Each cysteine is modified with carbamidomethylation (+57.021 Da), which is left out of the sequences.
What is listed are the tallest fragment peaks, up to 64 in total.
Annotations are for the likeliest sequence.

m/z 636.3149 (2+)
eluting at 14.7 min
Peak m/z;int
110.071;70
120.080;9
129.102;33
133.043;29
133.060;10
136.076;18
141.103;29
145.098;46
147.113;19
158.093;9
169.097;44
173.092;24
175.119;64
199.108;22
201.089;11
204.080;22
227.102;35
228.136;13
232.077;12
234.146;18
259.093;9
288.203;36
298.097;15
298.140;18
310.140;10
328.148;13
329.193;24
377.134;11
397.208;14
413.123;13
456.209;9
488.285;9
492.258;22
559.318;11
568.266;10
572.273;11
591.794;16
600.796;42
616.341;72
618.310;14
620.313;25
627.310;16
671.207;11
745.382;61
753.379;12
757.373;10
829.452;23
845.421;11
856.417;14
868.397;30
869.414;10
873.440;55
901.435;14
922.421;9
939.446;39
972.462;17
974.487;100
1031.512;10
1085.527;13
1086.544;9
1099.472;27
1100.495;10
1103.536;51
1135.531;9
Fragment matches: 141.10 (a2), 158.09 (y1-NH3), 169.10 (b2), 173.09 (internal AE-CO), 175.12 (y1), 199.11 (internal PE-CO), 201.09 (internal AE), 227.10 (internal PE), 288.20 (y2), 298.14 (b3), 310.14 (internal PET-H2O), 328.15 (internal PET), 456.21 (internal PETQ), 488.29 (y4), 559.32 (y5), 591.79 (y11-H2O 2+), 600.80 (y11 2+), 616.34 (y6), 627.31 (precursor-H2O 2+), 745.38 (y7), 856.42 (y8-NH3), 873.44 (y8), 974.49 (y9), 1085.53 (y10-H2O), 1103.54 (y10)
Best candidate: APETQEGAAELR [near certain]
Modifications: none
Formula: C52H86N16O21
Calculated mass: 1270.6153 Da
Backbone bonds with an ion: 10 of 11
Protein: V-set and immunoglobulin domain containing 10 like (VSIG10L, F1MKV3)
Taxon: Bos taurus
Measured neutral mass: 1270.615 Da

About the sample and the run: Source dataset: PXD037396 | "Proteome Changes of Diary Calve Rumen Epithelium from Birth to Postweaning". The sample is from Bos taurus. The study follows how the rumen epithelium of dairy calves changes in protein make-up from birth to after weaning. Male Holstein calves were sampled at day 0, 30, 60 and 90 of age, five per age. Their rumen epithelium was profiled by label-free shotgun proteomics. Digest: trypsin. Instrument: Q Exactive HF (fragmentation by HCD).